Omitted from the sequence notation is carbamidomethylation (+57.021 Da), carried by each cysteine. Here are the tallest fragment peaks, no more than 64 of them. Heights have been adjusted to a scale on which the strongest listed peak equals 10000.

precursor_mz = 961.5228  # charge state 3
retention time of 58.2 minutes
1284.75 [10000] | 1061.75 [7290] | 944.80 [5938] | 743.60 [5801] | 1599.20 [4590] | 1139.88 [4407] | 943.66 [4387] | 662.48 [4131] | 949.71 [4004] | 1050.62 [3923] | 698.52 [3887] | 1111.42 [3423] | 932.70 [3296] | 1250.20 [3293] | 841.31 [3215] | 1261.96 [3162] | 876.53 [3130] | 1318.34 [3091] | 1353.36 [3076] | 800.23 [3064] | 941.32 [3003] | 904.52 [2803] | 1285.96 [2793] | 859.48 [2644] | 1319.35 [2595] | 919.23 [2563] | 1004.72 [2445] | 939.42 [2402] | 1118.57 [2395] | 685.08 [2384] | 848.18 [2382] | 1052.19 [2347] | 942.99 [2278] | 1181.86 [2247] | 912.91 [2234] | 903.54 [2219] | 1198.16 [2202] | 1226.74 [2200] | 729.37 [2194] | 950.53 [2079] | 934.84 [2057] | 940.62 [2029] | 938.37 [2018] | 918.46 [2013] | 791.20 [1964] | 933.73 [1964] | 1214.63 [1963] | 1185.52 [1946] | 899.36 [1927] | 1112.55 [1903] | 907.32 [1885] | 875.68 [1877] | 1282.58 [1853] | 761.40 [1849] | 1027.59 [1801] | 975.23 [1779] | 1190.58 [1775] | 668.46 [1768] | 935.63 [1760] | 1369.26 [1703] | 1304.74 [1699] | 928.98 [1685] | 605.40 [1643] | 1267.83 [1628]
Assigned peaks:
| m/z | ion |
|---|---|
| 605.40 | y5+ |
| 662.48 | y6+ +G |
| 876.53 | y8+ +DV |
| 1284.75 | y12+ |
| 919.23 | y17++ |
| 743.60 | b15++ |
| 1599.20 | b16+ +I |
| 800.23 | b16++ |
| 1111.42 | b22++ |
| 1139.88 | b23++ +G |
| 1190.58 | b24++ +T |
| 859.48 | y8-NH3+ |
| 1267.83 | y12-NH3+ |
| 685.08 | b14-H2O++ |
| 791.20 | b16-H2O++ |
| 761.40 | y7+ or b8+ |
| 1061.75 | y20++ or b21++ |
Peptide: LAVYTAAAGIDPSRVIPVVLDVGTNNEK
Conf.: 90%
Molecular formula: C128H212N34O41
Calculated monoisotopic mass: 2881.5549 Da
Precursor mass error: -2.9 ppm
Explained intensity: 35%
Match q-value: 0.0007
Protein: NAD-dependent malic enzyme 2 (maeA, P45868)
Position in protein: 196-223
Protein's organism: Bacillus subtilis

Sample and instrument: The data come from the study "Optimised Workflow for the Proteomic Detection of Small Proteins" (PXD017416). Taxonomy: Bacillus subtilis subsp. subtilis str. 168. Recorded for this sample: strain: 168 trp+; material: cells (intracellular proteins); extract: Lys-C digest; method: LTQ Orbitrap Elite, CID. Fragmentation used: CID. Fragment m/z values are accurate only to about 0.5.